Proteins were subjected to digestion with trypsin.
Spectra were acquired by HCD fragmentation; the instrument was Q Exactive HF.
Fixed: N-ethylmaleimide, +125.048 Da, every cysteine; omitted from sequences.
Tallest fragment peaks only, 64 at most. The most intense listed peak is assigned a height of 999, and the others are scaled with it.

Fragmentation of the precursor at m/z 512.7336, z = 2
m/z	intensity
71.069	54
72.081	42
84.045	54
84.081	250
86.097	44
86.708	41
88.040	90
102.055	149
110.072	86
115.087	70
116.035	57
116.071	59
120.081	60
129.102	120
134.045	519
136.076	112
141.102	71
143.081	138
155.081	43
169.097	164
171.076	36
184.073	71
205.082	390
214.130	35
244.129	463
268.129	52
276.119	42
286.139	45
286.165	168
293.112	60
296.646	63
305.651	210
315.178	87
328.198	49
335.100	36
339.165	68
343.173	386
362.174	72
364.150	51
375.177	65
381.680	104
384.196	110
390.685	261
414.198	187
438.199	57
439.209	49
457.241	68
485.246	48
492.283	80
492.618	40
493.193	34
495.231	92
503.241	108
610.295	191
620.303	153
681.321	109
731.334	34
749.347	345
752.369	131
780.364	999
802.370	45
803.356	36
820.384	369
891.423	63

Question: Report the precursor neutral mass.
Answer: It is 1023.453 Da, since (m/z − 1.00728) × 2 gives that value.

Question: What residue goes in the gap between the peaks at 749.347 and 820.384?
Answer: They sit 71.037 apart, and that matches alanine (A) (residue mass 71.037).

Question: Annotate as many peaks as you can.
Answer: 134.05 y1+ +D | 205.08 y2+ +A | 276.12 y3+ +A | 328.20 b3+ +KQA | 457.24 b4+ +E | 620.30 b5+ +Y | 749.35 b6+ +E | 375.18 b6++ | 820.38 b7+ +A | 891.42 b8+ +A | 116.04 y1-H2O+ | 731.33 b6-H2O+ | 802.37 b7-H2O+ | 803.36 b7-NH3+ | 364.15 AEY internal | 493.19 AEYE internal | 84.05 imm. E-H2O | 84.08 imm. K-NH3 | 88.04 imm. D | 102.06 imm. E | 136.08 imm. Y

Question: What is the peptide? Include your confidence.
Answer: KQAEYEAAD
Chance of being right: 99%

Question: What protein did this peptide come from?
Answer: Myosin-4 (unc-54, P02566), residues 1709 to 1717.

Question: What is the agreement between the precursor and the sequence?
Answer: +1.7 ppm, based on a calculated m/z of 512.7327.

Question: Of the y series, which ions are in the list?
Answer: y1, y2 and y3.

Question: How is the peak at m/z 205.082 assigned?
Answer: For m/z 205.082, the assignment is y2+: the last 2 residues (AD), charge 1+.